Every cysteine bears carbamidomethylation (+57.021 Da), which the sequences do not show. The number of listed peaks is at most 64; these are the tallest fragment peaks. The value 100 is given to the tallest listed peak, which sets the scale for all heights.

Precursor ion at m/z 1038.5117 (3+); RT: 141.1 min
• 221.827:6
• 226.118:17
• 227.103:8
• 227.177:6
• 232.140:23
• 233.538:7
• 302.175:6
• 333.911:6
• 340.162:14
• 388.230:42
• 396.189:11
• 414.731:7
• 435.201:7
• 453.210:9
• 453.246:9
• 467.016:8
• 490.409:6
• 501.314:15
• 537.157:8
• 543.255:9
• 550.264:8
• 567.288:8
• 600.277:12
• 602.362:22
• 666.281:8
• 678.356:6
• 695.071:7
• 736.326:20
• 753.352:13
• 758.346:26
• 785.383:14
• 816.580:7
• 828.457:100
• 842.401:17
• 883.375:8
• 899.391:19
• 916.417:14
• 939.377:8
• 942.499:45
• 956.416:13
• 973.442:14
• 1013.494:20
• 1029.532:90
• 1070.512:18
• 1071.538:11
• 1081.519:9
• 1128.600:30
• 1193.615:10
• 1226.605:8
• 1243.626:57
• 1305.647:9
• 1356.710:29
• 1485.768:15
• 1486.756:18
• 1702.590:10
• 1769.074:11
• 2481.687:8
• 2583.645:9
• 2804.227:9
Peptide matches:
1. PQNLNDAYGPPSNFLEIDVSNPETIGVGR [99%]
Mods: none
Theoretical neutral mass: 3112.5102 Da
Mass error: +1.0 ppm
Matched intensity: 66%
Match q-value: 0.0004
Source protein: Sorting nexin 3 (SNX3, A0A671V4H4)
Protein positions: 15-43
Taxon: Sparus aurata
Residues whose order the peaks leave open: P1-Q2, D6-A7, P10-E16, P22-E23, G26-V27, G28-R29
Ions assigned: 232.140 [y2]; 388.230 [y4]; 501.314 [y5]; 602.362 [y6]; 828.457 [y8]; 414.731 [y8 2+]; 942.499 [y9]; 1029.532 [y10]; 1128.600 [y11]; 1243.626 [y12]; 1356.710 [y13]; 226.118 [b2]; 340.162 [b3]; 453.246 [b4]; 567.288 [b5]; 753.352 [b7]; 916.417 [b8]; 973.442 [b9]; 1226.605 [y12-NH3]; 550.264 [b5-NH3]; 736.326 [b7-NH3]; 899.391 [b8-NH3]; 956.416 [b9-NH3]; 227.103 [int(PE)]; 396.189 [int(PPSN)]; 543.255 [int(PPSNF)]

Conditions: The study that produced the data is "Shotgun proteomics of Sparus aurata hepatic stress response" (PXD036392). The analysed material came from Sparus aurata. Liver proteins extracted in urea/thiourea/CHAPS, cleaned up, SP3 digestion with Trypsin/LysC; 500 ng peptides on nanoLC (50 cm C18 EASY-Spray) coupled to Q Exactive, positive-mode DDA top-10 HCD, label-free. Recorded for this sample: material: liver; trial: net handling; time: 45 days. Digest: trypsin. Recorded on Q Exactive.